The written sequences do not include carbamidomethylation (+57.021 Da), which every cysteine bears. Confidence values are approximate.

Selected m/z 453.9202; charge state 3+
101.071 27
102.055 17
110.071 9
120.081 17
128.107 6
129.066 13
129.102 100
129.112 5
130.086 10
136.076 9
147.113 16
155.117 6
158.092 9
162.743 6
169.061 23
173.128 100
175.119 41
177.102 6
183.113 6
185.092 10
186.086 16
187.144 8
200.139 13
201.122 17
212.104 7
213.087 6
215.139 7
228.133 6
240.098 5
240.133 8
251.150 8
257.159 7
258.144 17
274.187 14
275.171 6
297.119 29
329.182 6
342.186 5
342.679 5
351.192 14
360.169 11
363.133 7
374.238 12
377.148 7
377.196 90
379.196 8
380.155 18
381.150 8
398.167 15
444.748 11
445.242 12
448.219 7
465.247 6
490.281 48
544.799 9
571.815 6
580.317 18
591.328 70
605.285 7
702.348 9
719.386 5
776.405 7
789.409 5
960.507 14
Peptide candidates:
1. SLAKEQESLVQK [99%]
Formula: C58H102N16O21
Mass error: -1.3 ppm
Share of listed intensity explained: 35%
Observed mass: 1358.739 Da
Order not shown by the fragments: S1-L2, K4-Q6, E7-L9
Fragment annotation:
m/z 147.113: y1
m/z 275.171: y2
m/z 374.238: y3
m/z 544.799: y9++
m/z 580.317: y10++
m/z 201.122: b2
m/z 329.182: b6++
m/z 129.102: y1-H2O
m/z 130.086: y1-NH3
m/z 257.159: y2-H2O
m/z 258.144: y2-NH3
m/z 183.113: b2-H2O
m/z 173.128: a2
m/z 101.071: Imm-Q
m/z 102.055: Imm-E

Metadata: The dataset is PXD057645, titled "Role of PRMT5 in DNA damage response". Sample organism: Homo sapiens. The study examines PRMT5, a symmetric arginine dimethyltransferase, and its interacting nuclear and mitochondrial proteins in human cells, and evaluates arginine methylation of these partners. Sample conditions: treatment: untreated. Proteolytic enzyme: trypsin. These are HCD spectra acquired on Orbitrap Exploris 240.